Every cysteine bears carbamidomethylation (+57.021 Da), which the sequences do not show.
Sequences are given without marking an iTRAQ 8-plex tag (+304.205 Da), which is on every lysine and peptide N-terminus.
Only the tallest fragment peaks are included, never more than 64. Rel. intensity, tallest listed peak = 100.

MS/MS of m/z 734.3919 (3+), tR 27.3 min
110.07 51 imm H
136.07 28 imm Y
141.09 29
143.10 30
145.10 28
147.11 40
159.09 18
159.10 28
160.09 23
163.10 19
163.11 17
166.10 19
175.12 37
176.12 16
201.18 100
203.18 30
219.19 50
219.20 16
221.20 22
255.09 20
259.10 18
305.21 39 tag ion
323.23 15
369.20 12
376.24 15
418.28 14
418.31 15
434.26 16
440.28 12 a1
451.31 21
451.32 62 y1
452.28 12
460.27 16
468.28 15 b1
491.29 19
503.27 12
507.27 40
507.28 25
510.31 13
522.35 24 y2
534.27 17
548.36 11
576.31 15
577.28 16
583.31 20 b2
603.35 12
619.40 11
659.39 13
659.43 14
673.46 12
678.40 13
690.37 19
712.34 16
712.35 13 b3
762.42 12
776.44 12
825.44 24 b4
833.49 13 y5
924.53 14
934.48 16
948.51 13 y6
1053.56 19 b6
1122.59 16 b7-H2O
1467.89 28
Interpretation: YDELVESIDSSHAK
Chance of being right: 99%
Mods: only the fixed ones | Formula: C82[13C]14H153N23[15N]2O33 | Theoretical neutral mass: 2200.1473 Da | Intensity explained: 25% | Cleavages seen: 9 of 13 | Order not fixed by the main ion series: V5-E6, S7-I8, S10-H12

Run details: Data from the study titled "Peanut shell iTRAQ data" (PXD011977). Source organism: Arachis hypogaea. Sample details: run type: fraction series; material: shell; extract: high-pH reversed-phase peptide fraction; itraq channels: mixed treatment conditions. The sample was digested using trypsin. Instrument of acquisition: TripleTOF 5600.